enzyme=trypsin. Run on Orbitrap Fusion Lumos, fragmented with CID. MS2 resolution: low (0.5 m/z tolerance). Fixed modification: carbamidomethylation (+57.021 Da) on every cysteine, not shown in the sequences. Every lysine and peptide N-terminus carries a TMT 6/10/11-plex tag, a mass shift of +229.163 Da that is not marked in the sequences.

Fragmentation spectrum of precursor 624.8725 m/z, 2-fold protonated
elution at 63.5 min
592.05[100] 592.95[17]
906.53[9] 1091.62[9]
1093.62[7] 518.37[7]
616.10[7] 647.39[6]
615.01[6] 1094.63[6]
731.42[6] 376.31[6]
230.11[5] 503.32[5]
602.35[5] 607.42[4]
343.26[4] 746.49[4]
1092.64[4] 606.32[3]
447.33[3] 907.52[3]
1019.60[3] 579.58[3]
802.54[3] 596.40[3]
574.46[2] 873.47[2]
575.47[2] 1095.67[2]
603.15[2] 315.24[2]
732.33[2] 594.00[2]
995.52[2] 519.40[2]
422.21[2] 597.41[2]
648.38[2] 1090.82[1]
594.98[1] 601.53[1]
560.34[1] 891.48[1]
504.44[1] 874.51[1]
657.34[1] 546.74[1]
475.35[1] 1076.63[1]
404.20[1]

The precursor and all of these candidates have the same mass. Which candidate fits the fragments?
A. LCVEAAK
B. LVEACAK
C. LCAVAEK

Selected: A, LCVEAAK. Count the b and y ions that match: 12 for A, 8 for B and 7 for C.

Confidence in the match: very strong
Peaks accounted for:
376.31 y1
447.33 y2
518.37 y3
647.39 y4
746.49 y5
906.53 y6
343.26 b1
503.32 b2
602.35 b3
731.42 b4
802.54 b5
873.47 b6
574.46 a3
616.10 p-H2O++
504.44 b2 isotope
519.40 y3 isotope
648.38 y4 isotope
732.33 b4 isotope
874.51 b6 isotope
907.52 y6 isotope